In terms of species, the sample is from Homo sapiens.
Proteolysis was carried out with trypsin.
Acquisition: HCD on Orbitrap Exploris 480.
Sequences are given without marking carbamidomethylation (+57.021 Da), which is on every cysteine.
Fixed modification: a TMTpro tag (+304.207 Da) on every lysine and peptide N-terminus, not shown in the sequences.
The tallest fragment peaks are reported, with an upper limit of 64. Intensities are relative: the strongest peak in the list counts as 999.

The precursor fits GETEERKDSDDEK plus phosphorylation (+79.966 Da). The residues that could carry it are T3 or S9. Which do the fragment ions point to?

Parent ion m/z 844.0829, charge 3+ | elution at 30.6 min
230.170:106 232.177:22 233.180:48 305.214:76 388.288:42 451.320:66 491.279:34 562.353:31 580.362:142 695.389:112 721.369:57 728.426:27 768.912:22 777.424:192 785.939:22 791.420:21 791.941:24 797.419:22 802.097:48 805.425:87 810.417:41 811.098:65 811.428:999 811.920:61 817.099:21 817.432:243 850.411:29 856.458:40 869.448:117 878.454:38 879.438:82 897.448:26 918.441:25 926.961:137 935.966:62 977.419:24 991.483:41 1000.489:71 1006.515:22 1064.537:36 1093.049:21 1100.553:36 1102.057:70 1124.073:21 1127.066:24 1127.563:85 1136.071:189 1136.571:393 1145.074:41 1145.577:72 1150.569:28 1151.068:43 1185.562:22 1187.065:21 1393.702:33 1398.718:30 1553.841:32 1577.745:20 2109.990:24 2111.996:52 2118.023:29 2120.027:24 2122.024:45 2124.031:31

Checked against b4 at 721.369, b8++ at 777.424 and b8 at 1553.841: S9 fits, no fit for T3. The modified residue is S9: GETEERKDS[Phospho]DDEK.

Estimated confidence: 90%
Fragment ions: 305.214: cleaved tag, 451.320: y1, 491.279: b2, 562.353: y2-H2O, 580.362: y2, 695.389: y3, 721.369: b4, 768.912: b8-NH3++, 777.424: b8++, 791.941: y8-H3PO4++, 810.417: y4, 811.428: parent-H3PO4+++, 850.411: b5, 856.458: y9-H3PO4++, 869.448: b10-H3PO4++, 879.438: y5-H3PO4, 918.441: b10++, 926.961: b11-H3PO4++, 977.419: y5, 991.483: b12-H3PO4++, 1006.515: b6, 1553.841: b8